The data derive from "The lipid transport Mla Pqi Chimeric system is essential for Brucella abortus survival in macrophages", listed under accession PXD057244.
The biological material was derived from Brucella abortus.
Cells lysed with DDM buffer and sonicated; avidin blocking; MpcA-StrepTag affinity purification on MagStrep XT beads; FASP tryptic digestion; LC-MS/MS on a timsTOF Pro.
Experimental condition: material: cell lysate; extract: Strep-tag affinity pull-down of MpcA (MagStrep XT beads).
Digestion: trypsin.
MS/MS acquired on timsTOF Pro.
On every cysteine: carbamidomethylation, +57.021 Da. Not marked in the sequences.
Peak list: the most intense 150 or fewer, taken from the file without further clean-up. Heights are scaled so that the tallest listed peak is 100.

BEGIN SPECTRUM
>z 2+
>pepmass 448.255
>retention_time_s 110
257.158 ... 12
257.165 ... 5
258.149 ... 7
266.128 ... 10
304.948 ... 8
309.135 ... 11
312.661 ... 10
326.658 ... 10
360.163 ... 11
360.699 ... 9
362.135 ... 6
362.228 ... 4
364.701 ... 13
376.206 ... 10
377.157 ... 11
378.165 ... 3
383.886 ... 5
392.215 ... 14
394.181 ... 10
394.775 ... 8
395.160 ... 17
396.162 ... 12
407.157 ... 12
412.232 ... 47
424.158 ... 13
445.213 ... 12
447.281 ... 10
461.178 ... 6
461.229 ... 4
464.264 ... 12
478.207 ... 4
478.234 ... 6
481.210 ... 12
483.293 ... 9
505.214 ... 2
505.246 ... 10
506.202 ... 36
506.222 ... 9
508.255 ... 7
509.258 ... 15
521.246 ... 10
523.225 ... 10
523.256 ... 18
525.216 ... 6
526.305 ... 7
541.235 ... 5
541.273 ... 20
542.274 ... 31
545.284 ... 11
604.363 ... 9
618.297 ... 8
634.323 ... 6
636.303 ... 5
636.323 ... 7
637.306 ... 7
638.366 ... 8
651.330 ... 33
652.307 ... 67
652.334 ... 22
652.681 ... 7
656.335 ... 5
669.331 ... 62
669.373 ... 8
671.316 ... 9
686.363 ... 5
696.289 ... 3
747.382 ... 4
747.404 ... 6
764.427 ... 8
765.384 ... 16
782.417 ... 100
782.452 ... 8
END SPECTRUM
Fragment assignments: y3 +HQK (412.23); y4 +E (541.27); y5 +Q (669.33); y6 +L (782.42); y2-17 (258.15); y4-18 (523.26); y5-18 (651.33); y5-17 (652.31); y5-17^2 (326.66); y6-17 (765.38); int. LQEH (508.26); int. QEHQ (523.23); y5-18+i (652.33)
Top candidate: ILQEHQK
Assignment confidence: very strong, 98%
PTMs: none; Molecular formula: C39H66N12O12; Calculated monoisotopic mass: 894.4923 Da; Matched intensity: 44%; Cleavages seen: 4 of 6; Protein's organism: Brucella abortus